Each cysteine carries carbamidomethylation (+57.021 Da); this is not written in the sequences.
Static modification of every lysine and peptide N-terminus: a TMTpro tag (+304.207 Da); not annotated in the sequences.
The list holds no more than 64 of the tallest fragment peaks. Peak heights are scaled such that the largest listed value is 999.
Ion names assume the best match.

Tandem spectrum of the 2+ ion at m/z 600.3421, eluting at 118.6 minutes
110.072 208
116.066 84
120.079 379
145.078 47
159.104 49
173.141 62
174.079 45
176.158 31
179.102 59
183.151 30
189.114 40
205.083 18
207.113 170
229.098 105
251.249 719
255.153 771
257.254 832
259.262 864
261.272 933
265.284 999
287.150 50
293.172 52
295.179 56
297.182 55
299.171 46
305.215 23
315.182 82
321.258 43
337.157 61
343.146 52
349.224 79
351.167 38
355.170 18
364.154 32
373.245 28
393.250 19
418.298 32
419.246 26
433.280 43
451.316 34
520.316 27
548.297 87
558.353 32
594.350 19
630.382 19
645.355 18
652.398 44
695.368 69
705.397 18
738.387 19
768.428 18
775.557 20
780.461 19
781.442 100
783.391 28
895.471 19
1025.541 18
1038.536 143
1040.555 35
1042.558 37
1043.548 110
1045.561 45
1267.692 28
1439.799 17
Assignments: 419.246 y(3) +LMR; 548.297 y(4) +E; 695.368 y(5) +F; 418.298 b(1) +I; 652.398 b(3) +SF; 781.442 b(4) +E; 120.079 imm F; 305.215 intact tag
Assignment: ISFELMR
Match probability: 0.90
Modified residues: only the fixed ones
Molecular formula: C48[13C]7H91N11[15N]2O14S
Monoisotopic mass: 1198.6705 Da
Mass error: -0.7 ppm
Bond coverage: 4 of 6

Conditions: The sample material stems from Cricetulus griseus. enzyme=trypsin. Acquisition was done on timsTOF Pro.